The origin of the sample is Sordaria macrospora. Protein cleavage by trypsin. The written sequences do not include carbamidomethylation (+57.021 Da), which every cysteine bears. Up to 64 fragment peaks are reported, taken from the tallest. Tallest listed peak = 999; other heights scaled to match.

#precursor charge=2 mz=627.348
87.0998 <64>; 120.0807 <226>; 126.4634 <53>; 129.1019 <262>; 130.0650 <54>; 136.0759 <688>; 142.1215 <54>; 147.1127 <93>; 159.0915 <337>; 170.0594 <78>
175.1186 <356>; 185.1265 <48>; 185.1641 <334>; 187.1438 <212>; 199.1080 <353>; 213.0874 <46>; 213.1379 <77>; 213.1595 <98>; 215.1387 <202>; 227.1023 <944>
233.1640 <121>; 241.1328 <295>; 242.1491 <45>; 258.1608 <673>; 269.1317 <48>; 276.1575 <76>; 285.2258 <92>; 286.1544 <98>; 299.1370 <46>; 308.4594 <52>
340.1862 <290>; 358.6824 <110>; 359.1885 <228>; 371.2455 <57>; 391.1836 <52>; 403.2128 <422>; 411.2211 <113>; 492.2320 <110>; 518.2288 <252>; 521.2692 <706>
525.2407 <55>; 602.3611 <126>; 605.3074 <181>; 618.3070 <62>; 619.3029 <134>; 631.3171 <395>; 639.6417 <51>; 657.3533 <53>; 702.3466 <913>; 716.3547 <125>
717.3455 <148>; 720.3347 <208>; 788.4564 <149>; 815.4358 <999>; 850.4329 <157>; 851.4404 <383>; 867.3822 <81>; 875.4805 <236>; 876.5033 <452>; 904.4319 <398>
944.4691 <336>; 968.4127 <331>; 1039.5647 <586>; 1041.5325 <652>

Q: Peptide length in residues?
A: 11 residues long.

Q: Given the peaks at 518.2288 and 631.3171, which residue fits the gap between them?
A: The step is 113.0883; leucine or isoleucine (L/I) has residue mass 113.0841 and matches it.

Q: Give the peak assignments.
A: 175.1186 y1 +R, 518.2288 y4 +NND, 631.3171 y5 +I, 702.3466 y6 +A, 815.4358 y7 +I, 944.4691 y8 +E, 1041.5325 y9 +P, 521.2692 y9++, 213.1595 b2 +VL, 185.1641 a2, 340.1862 int. LPE, 411.2211 int. PEIA

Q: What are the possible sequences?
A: VLPEIAINNDR
Chance of being right: 99%
Not ruled out: none close